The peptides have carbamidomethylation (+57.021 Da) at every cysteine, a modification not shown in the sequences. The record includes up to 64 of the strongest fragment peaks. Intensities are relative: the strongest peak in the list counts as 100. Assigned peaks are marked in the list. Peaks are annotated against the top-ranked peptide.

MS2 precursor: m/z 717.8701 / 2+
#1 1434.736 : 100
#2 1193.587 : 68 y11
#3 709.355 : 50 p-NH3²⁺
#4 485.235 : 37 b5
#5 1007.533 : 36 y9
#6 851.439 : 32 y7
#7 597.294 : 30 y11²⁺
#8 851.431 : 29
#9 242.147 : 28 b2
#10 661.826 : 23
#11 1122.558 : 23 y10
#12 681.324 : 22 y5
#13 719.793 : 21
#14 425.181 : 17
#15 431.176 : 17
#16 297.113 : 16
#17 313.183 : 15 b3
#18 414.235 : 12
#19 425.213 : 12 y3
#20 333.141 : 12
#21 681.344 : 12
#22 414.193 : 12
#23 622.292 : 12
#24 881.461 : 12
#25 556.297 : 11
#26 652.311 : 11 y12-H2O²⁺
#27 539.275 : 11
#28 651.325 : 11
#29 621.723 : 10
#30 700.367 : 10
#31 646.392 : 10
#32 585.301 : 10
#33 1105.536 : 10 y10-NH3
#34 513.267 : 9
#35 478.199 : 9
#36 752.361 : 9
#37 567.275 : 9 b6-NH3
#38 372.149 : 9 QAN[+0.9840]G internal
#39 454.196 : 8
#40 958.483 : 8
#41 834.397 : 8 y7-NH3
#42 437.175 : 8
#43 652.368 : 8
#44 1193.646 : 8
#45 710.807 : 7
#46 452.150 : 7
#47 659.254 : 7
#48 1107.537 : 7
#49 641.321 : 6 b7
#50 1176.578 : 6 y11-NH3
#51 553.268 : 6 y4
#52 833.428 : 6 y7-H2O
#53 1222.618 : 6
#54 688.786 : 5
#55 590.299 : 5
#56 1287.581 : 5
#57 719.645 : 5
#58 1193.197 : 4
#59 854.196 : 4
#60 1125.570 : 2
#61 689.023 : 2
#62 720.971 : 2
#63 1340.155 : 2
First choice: LQAN[+0.9840]GVGLQQYSR
Probability: 0.99
Formula: C61H99N19O21 | Monoisotopic mass: 1433.7263 Da | Mass error: -0.4 ppm | Explained intensity: 46% | Cleavages seen: 9 of 12 | Precursor neutral mass: 1433.726 Da | Stretches of unproven order: L1-Q2, Y11-R13

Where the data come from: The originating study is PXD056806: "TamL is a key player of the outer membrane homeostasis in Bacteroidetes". Derived from Flavobacterium johnsoniae. Experimental condition: medium: CYE medium. Enzyme: trypsin. Acquired on timsTOF Pro.